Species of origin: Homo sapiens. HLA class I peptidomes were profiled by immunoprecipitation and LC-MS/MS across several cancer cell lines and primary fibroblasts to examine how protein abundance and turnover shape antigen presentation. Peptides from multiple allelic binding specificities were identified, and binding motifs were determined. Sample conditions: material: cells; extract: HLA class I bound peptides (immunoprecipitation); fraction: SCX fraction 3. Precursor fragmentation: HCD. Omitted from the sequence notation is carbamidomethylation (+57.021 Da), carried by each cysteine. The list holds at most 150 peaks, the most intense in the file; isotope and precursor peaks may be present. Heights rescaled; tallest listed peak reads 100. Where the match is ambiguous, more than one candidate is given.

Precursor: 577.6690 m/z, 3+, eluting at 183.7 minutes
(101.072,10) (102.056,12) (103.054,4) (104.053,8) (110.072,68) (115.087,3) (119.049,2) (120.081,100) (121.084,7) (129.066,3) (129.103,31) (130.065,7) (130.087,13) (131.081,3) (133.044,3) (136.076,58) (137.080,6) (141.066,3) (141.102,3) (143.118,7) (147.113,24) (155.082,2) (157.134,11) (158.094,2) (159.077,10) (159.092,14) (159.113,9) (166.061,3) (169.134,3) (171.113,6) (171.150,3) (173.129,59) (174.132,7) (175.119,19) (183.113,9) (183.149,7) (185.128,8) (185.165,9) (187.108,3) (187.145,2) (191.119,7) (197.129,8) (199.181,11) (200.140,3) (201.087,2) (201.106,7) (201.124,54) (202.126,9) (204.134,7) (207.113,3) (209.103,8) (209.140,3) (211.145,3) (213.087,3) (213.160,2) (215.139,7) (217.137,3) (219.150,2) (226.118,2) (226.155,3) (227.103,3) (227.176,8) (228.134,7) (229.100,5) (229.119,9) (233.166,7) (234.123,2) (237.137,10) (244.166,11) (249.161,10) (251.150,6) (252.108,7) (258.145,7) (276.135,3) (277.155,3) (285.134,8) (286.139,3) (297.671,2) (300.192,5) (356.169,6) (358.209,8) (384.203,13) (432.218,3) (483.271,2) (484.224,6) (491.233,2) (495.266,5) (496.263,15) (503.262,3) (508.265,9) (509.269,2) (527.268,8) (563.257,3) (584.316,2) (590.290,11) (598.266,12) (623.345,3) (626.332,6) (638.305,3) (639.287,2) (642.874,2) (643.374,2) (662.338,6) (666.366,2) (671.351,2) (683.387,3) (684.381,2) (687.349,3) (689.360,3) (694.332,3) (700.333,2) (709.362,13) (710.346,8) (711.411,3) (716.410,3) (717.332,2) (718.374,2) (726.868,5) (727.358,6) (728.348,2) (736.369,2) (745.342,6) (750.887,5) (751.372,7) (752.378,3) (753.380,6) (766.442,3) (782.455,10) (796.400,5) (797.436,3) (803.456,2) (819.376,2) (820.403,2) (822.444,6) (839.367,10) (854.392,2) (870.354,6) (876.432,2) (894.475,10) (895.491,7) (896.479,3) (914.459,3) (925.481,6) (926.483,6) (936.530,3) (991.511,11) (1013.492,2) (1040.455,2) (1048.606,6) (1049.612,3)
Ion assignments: y(1) +K (147.11), y(2) +P (244.17), y(3) +N (358.21), y(4) +H (495.27), y(5)(2+) +V (297.67), y(6) +D (709.36), y(7) +I (822.44), y(9) +LL (1048.61), y(11)(2+) +HV (642.87), y(12)(2+) +F (716.41), b(2) +SL (201.12), b(3) +V (300.19), b(5) +FH (584.32), b(6) +V (683.39), y(1)-H2O (129.10), y(1)-NH3 (130.09), y(2)-H2O (226.16), b(2)-H2O (183.11), a(2) (173.13), VFH internal (384.20), VFHV internal (483.27), immonium H (110.07), immonium F (120.08), immonium F 13C (121.08), a(2) 13C (174.13), b(2) 13C (202.13), y(11)(2+) 13C (643.37), y(9) 13C (1049.61)
ID: SLVFHVLLIDVHNPK
P(correct): 99%
Mods: none
Mass error: -1.6 ppm
Matched intensity: 40%
Precursor neutral mass: 1729.985 Da
Stretches of unproven order: S1-L2